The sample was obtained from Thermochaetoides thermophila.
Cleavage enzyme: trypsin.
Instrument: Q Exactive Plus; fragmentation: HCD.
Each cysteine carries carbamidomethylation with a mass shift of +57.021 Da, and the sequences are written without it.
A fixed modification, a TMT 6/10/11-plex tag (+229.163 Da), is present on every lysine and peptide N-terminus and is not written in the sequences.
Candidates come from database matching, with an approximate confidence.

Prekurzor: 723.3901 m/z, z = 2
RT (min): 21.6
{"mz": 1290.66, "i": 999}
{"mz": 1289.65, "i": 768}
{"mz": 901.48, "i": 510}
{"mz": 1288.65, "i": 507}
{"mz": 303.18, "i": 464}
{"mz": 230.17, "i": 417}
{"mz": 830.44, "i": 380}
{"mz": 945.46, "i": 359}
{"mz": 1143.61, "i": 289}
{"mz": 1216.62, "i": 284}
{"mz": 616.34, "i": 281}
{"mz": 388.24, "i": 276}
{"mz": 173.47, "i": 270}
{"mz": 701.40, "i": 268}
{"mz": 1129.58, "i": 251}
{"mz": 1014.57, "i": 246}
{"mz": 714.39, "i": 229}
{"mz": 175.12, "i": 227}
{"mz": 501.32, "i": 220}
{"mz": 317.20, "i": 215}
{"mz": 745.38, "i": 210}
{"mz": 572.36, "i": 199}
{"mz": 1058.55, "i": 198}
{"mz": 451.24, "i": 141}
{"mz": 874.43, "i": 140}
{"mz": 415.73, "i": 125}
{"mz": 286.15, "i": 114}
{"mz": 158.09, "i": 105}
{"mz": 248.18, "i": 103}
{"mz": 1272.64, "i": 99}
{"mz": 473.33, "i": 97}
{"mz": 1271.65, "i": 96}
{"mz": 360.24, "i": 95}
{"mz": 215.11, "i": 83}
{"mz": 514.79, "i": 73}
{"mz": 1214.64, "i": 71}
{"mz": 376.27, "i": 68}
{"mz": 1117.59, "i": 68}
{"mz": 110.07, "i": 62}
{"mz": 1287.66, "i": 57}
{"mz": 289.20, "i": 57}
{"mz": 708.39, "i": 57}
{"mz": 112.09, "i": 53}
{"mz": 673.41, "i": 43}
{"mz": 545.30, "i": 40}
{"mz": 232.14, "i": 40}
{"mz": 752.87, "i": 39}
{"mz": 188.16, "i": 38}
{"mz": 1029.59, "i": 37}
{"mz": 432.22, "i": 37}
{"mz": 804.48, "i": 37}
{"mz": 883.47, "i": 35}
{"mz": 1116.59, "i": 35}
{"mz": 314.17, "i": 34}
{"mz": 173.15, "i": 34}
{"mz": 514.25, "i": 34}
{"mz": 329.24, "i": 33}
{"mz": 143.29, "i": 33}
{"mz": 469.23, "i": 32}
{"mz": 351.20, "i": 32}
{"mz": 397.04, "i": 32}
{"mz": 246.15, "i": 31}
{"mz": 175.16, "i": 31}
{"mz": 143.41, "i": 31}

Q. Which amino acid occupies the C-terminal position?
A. It is arginine (R).

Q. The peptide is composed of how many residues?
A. Residues: 12.

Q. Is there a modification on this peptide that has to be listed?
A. No reportable modification.

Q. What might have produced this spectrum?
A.
- SALAEEALEAGR: 99%

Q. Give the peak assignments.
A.
- b7, 901.48
- y3, 303.18
- cleaved tag, 230.17
- b6, 830.44
- y9, 945.46
- b9, 1143.61
- y6, 616.34
- b2, 388.24
- b5, 701.40
- y11, 1129.58
- b8, 1014.57
- precursor-18^2+, 714.39
- y1, 175.12
- b3, 501.32
- b1, 317.20
- y7, 745.38
- b4, 572.36
- y10, 1058.55
- y8, 874.43
- y3-17, 286.15
- y1-17, 158.09
- a3, 473.33
- a2, 360.24
- y2-17, 215.11
- b10, 1214.64
- a1, 289.20
- Imm-R-17, 112.09
- a5, 673.41
- y5, 545.30
- y2, 232.14
- y4, 432.22
- b7-18, 883.47
- int LAE, 314.17